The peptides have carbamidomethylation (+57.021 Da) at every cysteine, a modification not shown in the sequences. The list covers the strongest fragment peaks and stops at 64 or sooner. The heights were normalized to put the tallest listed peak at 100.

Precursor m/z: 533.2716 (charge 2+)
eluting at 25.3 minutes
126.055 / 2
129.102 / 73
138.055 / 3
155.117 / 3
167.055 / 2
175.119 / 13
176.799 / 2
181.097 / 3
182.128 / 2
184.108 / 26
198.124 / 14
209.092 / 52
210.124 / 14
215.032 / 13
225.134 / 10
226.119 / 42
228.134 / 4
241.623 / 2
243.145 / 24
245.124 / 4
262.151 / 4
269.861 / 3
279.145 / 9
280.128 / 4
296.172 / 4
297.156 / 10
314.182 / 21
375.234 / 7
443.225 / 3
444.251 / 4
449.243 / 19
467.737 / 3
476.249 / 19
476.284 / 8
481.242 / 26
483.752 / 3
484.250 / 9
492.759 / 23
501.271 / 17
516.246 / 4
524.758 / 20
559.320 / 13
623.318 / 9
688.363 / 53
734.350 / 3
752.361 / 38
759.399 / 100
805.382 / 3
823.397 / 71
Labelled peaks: 175.119 -> y1, 262.151 -> y2, 375.234 -> y3, 476.284 -> y4, 623.318 -> y5, 752.361 -> y6, 823.397 -> y7, 476.249 -> y8²⁺, 243.145 -> b2, 314.182 -> b3, 443.225 -> b4, 245.124 -> y2-NH3, 559.320 -> y5-CH4SO, 688.363 -> y6-CH4SO, 734.350 -> y6-H2O, 759.399 -> y7-CH4SO, 805.382 -> y7-H2O, 444.251 -> y8-CH4SO²⁺, 467.737 -> y8-NH3²⁺, 225.134 -> b2-H2O, 226.119 -> b2-NH3, 296.172 -> b3-H2O, 297.156 -> b3-NH3, 501.271 -> precursor-CH4SO²⁺, 524.758 -> precursor-NH3²⁺
Leading candidate: NKAEM(ox)TLSR [almost certain]
Mods: oxidation on M5; Chemical formula: C42H76N14O16S; Calculated mass: 1064.5284 Da; Error: +0.2 ppm; Cleavages seen: 8 of 8; Source protein: Inactive pancreatic lipase-related protein 1 (Pnliprp1, A0A2B4SNE4); Species: Stylophora pistillata; Measured neutral mass: 1064.529 Da; Residues whose order the peaks leave open: none

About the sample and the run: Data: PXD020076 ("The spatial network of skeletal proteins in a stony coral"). Source species: Stylophora pistillata. Experimental condition: material: skeleton (cleaned skeletal powder); treatment: BS3 cross-linking; extract: EDTA-soluble skeletal organic matrix. Digest: trypsin. Tandem mass spectra were obtained on Q Exactive HF.